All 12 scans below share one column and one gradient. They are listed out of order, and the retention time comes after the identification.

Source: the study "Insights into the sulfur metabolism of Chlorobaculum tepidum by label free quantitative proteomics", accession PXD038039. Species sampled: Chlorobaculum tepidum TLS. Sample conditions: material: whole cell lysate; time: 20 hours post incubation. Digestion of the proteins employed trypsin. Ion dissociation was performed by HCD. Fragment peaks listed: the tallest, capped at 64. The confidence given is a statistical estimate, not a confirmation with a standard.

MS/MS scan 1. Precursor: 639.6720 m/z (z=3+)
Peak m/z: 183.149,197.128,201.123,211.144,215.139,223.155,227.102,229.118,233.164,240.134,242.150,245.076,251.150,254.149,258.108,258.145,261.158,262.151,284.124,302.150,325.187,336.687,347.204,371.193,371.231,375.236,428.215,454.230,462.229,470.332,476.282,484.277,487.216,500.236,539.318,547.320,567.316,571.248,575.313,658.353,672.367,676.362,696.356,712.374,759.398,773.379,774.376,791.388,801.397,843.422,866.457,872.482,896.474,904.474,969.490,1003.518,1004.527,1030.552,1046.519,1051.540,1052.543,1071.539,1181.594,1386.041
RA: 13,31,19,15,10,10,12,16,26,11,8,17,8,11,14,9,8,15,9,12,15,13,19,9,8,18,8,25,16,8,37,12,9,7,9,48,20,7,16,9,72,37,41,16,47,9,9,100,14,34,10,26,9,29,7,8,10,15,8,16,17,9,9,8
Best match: LSGLSVEDIMLSPIDTAR (confidence 99%)
Fragment annotation: b2 = 201.123, b3-H2O = 240.134, b3 = 258.145, y6++ = 336.687, y3 = 347.204, y7-H2O++ = 371.193, b4 = 371.231, y4 = 462.229, b6-H2O = 539.318, y5 = 575.313, y6 = 672.367, y7 = 759.398, b8 = 801.397, y8 = 872.482, b9-H2O = 896.474, y9 = 1003.518
Elution time: 169.5 minutes

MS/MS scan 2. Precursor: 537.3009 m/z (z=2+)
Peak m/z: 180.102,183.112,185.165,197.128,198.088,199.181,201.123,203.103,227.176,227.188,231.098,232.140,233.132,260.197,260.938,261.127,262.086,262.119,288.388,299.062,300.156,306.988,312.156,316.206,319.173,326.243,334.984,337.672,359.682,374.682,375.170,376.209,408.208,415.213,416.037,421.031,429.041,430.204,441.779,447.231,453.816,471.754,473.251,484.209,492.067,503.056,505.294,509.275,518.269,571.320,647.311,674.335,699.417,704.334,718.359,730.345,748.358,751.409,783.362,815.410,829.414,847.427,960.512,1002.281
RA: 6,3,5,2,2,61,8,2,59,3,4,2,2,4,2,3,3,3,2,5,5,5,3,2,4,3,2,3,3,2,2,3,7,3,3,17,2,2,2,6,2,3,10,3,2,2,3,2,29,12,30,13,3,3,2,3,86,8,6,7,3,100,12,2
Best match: LLVTEAQSGR (confidence 99%)
Fragment annotation: int VT-H2O = 183.112, a2 = 199.181, int VT = 201.123, int TE-CO = 203.103, b2 = 227.176, int TE = 231.098, y2 = 232.140, y3 = 319.173, b3 = 326.243, y7++ = 374.682, y8-H2O++ = 415.213, y4-NH3 = 430.204, y4 = 447.231, y9-H2O++ = 471.754, y5 = 518.269, y6 = 647.311, y7-H2O = 730.345, y7 = 748.358, y8-H2O = 829.414, y8 = 847.427, y9 = 960.512
Elution time: 62.0 minutes

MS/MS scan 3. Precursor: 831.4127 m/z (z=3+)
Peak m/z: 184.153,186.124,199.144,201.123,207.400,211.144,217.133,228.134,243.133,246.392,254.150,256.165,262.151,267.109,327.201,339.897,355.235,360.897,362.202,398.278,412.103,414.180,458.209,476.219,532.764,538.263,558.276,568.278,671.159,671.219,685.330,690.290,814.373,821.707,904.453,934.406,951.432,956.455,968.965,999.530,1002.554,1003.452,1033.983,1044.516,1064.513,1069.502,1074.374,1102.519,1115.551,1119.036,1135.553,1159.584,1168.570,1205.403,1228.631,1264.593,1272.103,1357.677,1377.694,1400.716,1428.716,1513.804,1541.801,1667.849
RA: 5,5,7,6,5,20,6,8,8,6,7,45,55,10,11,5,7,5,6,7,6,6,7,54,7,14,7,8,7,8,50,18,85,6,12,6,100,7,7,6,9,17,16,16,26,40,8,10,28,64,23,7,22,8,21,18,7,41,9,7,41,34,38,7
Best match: GVVVAMSRDEALEAIHEFFESR (confidence 99%)
Fragment annotation: int VV = 199.144, int LE = 243.133, b3 = 256.165, y2 = 262.151, int HE = 267.109, b4 = 355.235, int HEF = 414.180, y7++ = 476.219, y8++ = 532.764, y4 = 538.263, b11++ = 558.276, y9++ = 568.278, y5 = 685.330, y6 = 814.373, b17++ = 904.453, y7-NH3 = 934.406, y7 = 951.432, y17++ = 1033.983, b10 = 1044.516, y8 = 1064.513, y18++ = 1069.502, b11 = 1115.551, y19++ = 1119.036, y9 = 1135.553, y20++ = 1168.570, b12 = 1228.631, y10 = 1264.593, b13 = 1357.677, a14 = 1400.716, b14 = 1428.716, a15 = 1513.804, b15 = 1541.801
Elution time: 181.6 minutes

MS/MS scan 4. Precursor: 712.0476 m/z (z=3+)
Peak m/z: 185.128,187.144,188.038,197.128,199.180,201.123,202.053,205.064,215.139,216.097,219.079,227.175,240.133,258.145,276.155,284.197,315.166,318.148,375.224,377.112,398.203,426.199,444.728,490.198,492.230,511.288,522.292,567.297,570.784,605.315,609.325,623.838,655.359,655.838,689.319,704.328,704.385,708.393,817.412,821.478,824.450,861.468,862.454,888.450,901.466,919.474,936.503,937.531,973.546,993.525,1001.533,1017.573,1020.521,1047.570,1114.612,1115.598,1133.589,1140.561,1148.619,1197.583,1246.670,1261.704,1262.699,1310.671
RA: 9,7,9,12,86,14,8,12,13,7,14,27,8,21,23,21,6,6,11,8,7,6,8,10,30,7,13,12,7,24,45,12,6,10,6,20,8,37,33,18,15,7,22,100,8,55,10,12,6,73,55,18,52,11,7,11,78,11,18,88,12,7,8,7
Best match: KAM[+15.9949]LEDIAILTGGTVISEEK (confidence 99%)
Fragment annotation: int IA = 185.128, int LT-CO = 187.144, int LT-H2O = 197.128, int TV = 201.123, int LT = 215.139, int TGG = 216.097, int AM[+15.9949] = 219.079, y2-H2O = 258.145, y2 = 276.155, int GGTV = 315.166, b8++ = 444.728, y4 = 492.230, y5 = 605.315, b6 = 704.328, y6 = 704.385, b7 = 817.412, b8-CH4SO = 824.450, y8 = 862.454, b8 = 888.450, y9-H2O = 901.466, y9 = 919.474, b9-CH4SO = 937.531, b9 = 1001.533, y10 = 1020.521, b10 = 1114.612, y11-H2O = 1115.598
Probable co-eluting peptide: ILGM[+15.9949]GDIVSFVEK (2+), giving b2 = 227.175, b3 = 284.197, y3 = 375.224, y4 = 522.292, y5 = 609.325, y6 = 708.393, y7 = 821.478, y8 = 936.503, y9 = 993.525, y10 = 1140.561, y11 = 1197.583, y12 = 1310.671
Elution time: 147.7 minutes

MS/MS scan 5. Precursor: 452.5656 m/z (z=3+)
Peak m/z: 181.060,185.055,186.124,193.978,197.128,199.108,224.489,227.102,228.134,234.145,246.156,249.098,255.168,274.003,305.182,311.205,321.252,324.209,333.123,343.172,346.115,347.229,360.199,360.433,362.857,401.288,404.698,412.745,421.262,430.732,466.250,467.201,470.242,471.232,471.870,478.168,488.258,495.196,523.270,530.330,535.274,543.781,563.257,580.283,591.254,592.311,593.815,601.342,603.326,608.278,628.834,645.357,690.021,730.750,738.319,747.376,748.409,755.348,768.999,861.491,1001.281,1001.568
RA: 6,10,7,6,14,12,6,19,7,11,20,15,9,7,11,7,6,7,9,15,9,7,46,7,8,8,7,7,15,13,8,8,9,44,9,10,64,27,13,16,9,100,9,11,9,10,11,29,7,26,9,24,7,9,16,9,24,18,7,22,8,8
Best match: DNQHLFLQNAR (confidence 99%)
Fragment annotation: y2 = 246.156, y3-NH3 = 343.172, y3 = 360.199, a4 = 467.201, y4-NH3 = 471.232, b4-NH3 = 478.168, y4 = 488.258, b4 = 495.196, a5 = 580.283, b5-NH3 = 591.254, y5 = 601.342, b5 = 608.278, b6-NH3 = 738.319, y6 = 748.409, b6 = 755.348, y7 = 861.491
Elution time: 78.5 minutes

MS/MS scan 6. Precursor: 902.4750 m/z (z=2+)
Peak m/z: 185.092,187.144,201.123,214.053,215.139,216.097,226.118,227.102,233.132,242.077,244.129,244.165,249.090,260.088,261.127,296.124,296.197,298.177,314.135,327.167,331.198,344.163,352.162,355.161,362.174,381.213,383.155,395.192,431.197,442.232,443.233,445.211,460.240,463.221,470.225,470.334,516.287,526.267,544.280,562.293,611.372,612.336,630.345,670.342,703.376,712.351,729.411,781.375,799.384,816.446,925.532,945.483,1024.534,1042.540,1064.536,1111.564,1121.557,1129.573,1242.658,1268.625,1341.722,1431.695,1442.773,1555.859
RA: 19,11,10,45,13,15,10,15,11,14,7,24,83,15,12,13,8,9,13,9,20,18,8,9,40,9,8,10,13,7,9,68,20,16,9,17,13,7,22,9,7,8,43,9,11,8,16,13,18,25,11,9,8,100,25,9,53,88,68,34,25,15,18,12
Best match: TM[+15.9949]LTVLSPESVGLESPK (confidence 99%)
Fragment annotation: b2-CH4SO = 185.092, int LT-CO = 187.144, int TV = 201.123, int LT = 215.139, int SVG-H2O = 226.118, int PE = 227.102, int M[+15.9949]L-CO = 233.132, int SVG = 244.129, y2 = 244.165, b2 = 249.090, int M[+15.9949]L = 261.127, int SPE-H2O = 296.124, b3-CH4SO = 298.177, int SPE = 314.135, y3 = 331.198, b3-H2O = 344.163, b3 = 362.174, y4-H2O = 442.232, b4-H2O = 445.211, y4 = 460.240, b4 = 463.221, int PESVG = 470.225, b5-H2O = 544.280, b5 = 562.293, b6-CH4SO = 611.372, y6-H2O = 612.336, y6 = 630.345, y7 = 729.411, y8 = 816.446, y9 = 945.483, y10-H2O = 1024.534, y10 = 1042.540, y11-H2O = 1111.564, y11 = 1129.573, y12 = 1242.658, y13 = 1341.722, y14 = 1442.773, y15 = 1555.859
Elution time: 129.6 minutes

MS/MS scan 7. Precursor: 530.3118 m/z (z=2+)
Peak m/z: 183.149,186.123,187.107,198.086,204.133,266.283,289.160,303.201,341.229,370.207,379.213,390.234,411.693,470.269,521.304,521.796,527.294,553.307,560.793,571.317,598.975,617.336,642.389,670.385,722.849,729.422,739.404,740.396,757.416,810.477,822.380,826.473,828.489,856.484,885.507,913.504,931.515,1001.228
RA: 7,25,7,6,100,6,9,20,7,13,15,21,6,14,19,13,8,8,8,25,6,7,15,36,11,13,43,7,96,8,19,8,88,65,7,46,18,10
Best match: RALETVSVGK (confidence 99%)
Fragment annotation: y2-H2O = 186.123, y2-NH3 = 187.107, y2 = 204.133, y3 = 303.201, b3 = 341.229, b7-H2O++ = 370.207, b7++ = 379.213, y4 = 390.234, b4 = 470.269, prec-H2O++ = 521.304, prec-NH3++ = 521.796, b5-H2O = 553.307, b5 = 571.317, a6 = 642.389, b6 = 670.385, a7 = 729.422, b7-H2O = 739.404, b7-NH3 = 740.396, b7 = 757.416, a8 = 828.489, b8 = 856.484, y9-H2O = 885.507, b9 = 913.504
Elution time: 59.5 minutes

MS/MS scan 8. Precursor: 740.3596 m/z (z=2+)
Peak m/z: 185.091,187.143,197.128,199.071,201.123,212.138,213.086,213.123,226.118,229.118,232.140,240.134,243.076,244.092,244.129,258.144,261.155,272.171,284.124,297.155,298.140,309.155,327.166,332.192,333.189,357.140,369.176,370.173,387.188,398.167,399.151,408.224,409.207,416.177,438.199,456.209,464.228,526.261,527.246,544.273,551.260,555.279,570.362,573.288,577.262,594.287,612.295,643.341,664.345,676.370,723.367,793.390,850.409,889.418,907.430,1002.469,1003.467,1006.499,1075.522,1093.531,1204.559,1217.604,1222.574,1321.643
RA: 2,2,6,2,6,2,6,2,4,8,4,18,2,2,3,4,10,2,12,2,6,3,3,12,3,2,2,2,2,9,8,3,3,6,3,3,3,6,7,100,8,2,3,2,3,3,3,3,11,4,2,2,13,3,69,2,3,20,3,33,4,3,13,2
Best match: GTVESVGGELSMTGR (confidence 99%)
Fragment annotation: int TV = 201.123, int SVG-H2O = 226.118, int VE = 229.118, y2 = 232.140, b3-H2O = 240.134, int GGE = 244.092, int SVG = 244.129, b3 = 258.144, y3 = 333.189, b4-H2O = 369.176, b4 = 387.188, b5-H2O = 456.209, y4 = 464.228, y5 = 551.260, b6-H2O = 555.279, b6 = 573.288, b7-H2O = 612.295, y6 = 664.345, y7 = 793.390, y8 = 850.409, y9-H2O = 889.418, y9 = 907.430, y10 = 1006.499, y11-H2O = 1075.522, y11 = 1093.531, y12-H2O = 1204.559, y12 = 1222.574, y13 = 1321.643
Elution time: 91.1 minutes

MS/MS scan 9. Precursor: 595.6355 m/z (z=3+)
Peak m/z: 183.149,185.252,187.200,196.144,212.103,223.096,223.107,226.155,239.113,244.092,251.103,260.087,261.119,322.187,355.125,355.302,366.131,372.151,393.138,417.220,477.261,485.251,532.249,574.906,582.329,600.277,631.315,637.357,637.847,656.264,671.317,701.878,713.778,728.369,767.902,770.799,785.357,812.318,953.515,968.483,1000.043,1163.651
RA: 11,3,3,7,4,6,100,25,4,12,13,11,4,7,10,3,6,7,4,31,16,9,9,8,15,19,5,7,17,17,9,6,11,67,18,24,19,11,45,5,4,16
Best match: SYDQQPLPKPVDGGQR (confidence 99%)
Fragment annotation: a2 = 223.107, int PK = 226.155, int DQ = 244.092, b2 = 251.103, b3 = 366.131, int DQQ = 372.151, y4 = 417.220, y9++ = 477.261, y5 = 532.249, y11++ = 582.329, y6 = 631.315, y12-H2O++ = 637.357, y12-NH3++ = 637.847, y13-NH3++ = 701.878, y7 = 728.369, y14++ = 767.902, y9 = 953.515, y11 = 1163.651
Probable co-eluting peptide: SGDM[+15.9949]NADYFR (2+), giving b3 = 260.087, y2 = 322.187, y3 = 485.251, y4 = 600.277, y5 = 671.317, y6 = 785.357
Elution time: 66.0 minutes

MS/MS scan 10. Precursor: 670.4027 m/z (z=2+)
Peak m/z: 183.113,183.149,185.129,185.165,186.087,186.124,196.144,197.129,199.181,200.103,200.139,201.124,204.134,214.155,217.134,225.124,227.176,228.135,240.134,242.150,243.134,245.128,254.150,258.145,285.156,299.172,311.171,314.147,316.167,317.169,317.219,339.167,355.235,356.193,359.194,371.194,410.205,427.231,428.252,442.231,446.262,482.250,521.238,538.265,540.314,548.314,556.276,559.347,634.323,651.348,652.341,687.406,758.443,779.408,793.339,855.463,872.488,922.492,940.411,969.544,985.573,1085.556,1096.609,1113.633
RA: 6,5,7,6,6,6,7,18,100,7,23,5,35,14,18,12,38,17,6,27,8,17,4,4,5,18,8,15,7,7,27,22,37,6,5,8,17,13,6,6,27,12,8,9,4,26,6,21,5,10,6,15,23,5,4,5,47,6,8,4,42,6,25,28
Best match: IIQLNAQIELGK (confidence 99%)
Fragment annotation: int NA = 186.087, y2-H2O = 186.124, a2 = 199.181, int AQ = 200.103, int LN-CO = 200.139, y2 = 204.134, int IQ-CO = 214.155, int IE-H2O = 225.124, b2 = 227.176, int LN = 228.135, int IQ = 242.150, int IE = 243.134, int LNA = 299.172, int NAQ = 314.147, y3 = 317.219, b3 = 355.235, int QLN = 356.193, int QIE = 371.194, int QLNA = 427.231, y4-H2O = 428.252, int AQIE = 442.231, y4 = 446.262, y10-H2O++ = 548.314, y5 = 559.347, y6 = 687.406, y7 = 758.443, y8-NH3 = 855.463, y8 = 872.488, y9 = 985.573, y10-NH3 = 1096.609, y10 = 1113.633
Elution time: 122.7 minutes

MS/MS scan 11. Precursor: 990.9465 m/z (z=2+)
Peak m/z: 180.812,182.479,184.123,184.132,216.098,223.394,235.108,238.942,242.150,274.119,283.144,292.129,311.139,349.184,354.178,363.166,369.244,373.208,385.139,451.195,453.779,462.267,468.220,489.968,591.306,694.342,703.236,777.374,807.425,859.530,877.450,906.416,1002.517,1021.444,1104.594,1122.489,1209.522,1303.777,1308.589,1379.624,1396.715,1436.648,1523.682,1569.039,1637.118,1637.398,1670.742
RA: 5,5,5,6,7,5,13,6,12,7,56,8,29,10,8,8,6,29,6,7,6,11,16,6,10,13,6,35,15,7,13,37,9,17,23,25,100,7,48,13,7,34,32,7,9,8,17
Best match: YFFSGAVSTDEGEELSSR (confidence 99%)
Fragment annotation: int SGA = 216.098, int FS = 235.108, int FSG-H2O = 274.119, a2 = 283.144, int FSG = 292.129, b2 = 311.139, y3 = 349.184, int FSGA = 363.166, y4 = 462.267, y5 = 591.306, y7 = 777.374, y8 = 906.416, y9 = 1021.444, y10 = 1122.489, y11 = 1209.522, y12 = 1308.589, y13 = 1379.624, y14 = 1436.648, y15 = 1523.682, y16 = 1670.742
Elution time: 116.7 minutes

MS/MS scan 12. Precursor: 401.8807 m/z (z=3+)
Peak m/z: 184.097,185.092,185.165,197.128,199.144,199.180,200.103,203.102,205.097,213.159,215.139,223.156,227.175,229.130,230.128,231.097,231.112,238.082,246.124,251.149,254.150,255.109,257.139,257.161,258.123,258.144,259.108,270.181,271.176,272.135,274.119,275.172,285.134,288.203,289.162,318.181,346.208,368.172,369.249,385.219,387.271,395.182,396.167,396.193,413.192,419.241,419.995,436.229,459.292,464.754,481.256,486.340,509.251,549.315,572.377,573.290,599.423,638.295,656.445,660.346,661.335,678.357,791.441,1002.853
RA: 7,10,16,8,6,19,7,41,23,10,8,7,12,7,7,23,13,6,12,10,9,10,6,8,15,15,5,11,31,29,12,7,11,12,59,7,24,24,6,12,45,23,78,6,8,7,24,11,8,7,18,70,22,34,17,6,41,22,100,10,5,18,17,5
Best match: QFHLEFLNR (confidence 99%)
Fragment annotation: b2-H2O = 258.123, b2-NH3 = 259.108, y2-NH3 = 272.135, y2 = 289.162, y3-NH3 = 385.219, b3-H2O = 395.182, b3-NH3 = 396.167, b3 = 413.192, y7++ = 464.754, b4-NH3 = 509.251, y4 = 549.315, b5-NH3 = 638.295, y5-H2O = 660.346, y5-NH3 = 661.335, y5 = 678.357, y6 = 791.441
Elution time: 127.8 minutes